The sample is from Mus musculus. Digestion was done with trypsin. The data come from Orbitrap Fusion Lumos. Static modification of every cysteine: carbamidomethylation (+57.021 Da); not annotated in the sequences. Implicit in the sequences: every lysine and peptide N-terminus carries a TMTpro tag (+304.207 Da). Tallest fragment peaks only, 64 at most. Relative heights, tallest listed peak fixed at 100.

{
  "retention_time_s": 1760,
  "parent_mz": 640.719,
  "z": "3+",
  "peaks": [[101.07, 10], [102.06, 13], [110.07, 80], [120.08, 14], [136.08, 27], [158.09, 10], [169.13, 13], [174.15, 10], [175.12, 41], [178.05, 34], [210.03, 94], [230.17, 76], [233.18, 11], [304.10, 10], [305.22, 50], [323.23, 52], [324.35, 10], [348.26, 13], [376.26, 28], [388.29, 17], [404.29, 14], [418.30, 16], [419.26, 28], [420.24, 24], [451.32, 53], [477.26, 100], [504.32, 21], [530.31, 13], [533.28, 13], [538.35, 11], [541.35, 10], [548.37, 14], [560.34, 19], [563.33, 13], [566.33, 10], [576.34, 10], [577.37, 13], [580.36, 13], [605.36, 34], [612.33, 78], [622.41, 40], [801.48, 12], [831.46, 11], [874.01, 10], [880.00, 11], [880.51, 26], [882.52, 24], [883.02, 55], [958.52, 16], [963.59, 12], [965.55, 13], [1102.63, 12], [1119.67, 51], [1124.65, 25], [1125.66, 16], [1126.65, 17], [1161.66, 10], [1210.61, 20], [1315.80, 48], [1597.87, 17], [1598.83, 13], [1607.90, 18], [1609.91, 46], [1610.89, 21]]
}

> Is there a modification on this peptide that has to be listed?
None.

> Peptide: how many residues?
Peptide length = 13 residues.

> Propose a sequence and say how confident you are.
AQTPVPGKGPFGR (prob. 0.99)

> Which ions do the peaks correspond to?
175.12 y1
533.28 y5
1119.67 y8
560.34 y8++
1315.80 y10
376.26 b1
504.32 b2
605.36 b3
801.48 b5
158.09 y1-NH3
1102.63 y8-NH3
348.26 a1
577.37 a3
101.07 Imm-Q
120.08 Imm-F
305.22 cleaved tag

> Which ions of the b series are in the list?
b1, b2, b3 and b5.

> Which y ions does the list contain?
y1, y5, y8 and y10.